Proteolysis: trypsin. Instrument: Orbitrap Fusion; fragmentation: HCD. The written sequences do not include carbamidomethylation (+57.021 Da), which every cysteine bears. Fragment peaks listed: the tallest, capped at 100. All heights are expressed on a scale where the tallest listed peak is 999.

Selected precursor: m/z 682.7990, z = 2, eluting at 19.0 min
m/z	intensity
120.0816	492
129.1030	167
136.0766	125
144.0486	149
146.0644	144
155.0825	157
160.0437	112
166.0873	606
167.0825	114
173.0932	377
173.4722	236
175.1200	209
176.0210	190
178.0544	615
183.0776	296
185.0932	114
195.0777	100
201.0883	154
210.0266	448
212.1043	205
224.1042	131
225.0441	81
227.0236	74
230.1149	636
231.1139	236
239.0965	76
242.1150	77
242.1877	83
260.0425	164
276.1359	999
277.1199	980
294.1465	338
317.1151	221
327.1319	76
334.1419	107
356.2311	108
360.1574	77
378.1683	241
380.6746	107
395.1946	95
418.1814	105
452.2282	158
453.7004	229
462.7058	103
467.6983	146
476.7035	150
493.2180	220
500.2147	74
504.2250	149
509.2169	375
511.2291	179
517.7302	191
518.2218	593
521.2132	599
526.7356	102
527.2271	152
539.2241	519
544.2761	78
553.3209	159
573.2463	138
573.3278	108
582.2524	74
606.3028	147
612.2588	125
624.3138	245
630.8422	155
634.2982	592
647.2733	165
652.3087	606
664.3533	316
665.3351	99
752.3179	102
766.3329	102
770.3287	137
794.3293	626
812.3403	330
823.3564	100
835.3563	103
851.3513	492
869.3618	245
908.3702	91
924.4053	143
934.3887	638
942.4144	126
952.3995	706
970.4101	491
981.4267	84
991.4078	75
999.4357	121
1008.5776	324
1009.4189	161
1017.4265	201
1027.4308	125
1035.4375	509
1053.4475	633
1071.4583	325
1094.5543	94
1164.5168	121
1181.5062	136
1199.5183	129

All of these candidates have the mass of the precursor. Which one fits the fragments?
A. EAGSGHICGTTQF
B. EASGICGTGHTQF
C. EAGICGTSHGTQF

Option A. Count of matched b and y ions: 12 for A, 8 for B and 8 for C.

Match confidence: 0.99
What each peak is:
ion	m/z
y1	166.0873
y2	294.1465
y3	395.1946
y11	1164.5168
b2	201.0883
b6	539.2241
b7	652.3087
b8	812.3403
b9	869.3618
b10	970.4101
b11	1071.4583
b12	1199.5183
y2-H2O	276.1359
y2-NH3	277.1199
y3-NH3	378.1683
b2-H2O	183.0776
b4-H2O	327.1319
b6-H2O	521.2132
b7-H2O	634.2982
b8-H2O	794.3293
b9-H2O	851.3513
b10-H2O	952.3995
b10-H2O++	476.7035
b11-H2O	1053.4475
b11-H2O++	527.2271
b12-H2O	1181.5062
a2	173.0932
a3	230.1149
a6	511.2291
a7	624.3138
a10	942.4144
immonium F	120.0816